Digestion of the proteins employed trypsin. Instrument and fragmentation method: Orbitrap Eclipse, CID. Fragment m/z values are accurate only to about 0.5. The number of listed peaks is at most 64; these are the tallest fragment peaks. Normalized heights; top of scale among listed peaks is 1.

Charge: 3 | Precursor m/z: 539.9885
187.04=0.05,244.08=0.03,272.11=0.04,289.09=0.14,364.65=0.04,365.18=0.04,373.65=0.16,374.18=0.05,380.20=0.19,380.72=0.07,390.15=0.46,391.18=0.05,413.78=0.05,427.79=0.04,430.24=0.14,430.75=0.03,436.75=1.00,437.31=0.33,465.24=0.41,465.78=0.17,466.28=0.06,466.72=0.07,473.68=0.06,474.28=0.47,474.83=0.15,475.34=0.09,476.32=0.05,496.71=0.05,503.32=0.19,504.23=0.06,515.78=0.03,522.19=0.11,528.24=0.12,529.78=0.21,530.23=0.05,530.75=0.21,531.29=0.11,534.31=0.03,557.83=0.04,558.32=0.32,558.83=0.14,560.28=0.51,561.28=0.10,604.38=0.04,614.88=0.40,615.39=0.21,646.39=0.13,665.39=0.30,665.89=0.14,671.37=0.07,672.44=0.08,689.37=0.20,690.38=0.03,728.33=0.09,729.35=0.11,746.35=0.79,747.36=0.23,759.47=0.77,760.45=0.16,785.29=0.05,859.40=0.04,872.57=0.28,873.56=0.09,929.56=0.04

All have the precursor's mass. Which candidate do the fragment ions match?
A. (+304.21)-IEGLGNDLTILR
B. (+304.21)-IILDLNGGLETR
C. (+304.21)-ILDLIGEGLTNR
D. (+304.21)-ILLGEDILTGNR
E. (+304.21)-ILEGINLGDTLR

C fits best.

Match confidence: 99%
Peaks accounted for: {"y(2)-NH3": 272.11, "y(2)": 289.09, "y(7)²⁺": 373.65, "b(4)²⁺": 380.20, "y(3)": 390.15, "y(3) iso1": 391.18, "y(8)²⁺": 430.24, "b(5)²⁺": 436.75, "b(6)²⁺": 465.24, "y(4) or a(2)": 503.32, "b(7)²⁺": 529.78, "b(2)": 531.29, "b(8)²⁺": 558.32, "y(5)": 560.28, "y(5) iso1": 561.28, "b(9)²⁺": 614.88, "b(3)": 646.39, "b(10)²⁺": 665.39, "y(6)-H2O": 671.37, "y(6)": 689.37, "y(6) iso1": 690.38, "y(7)-H2O": 728.33, "y(7)-NH3": 729.35, "y(7)": 746.35, "y(7) iso1": 747.36, "b(4)": 759.47, "b(4) iso1": 760.45, "y(8)": 859.40, "b(5)": 872.57, "b(5) iso1": 873.56, "b(6)": 929.56}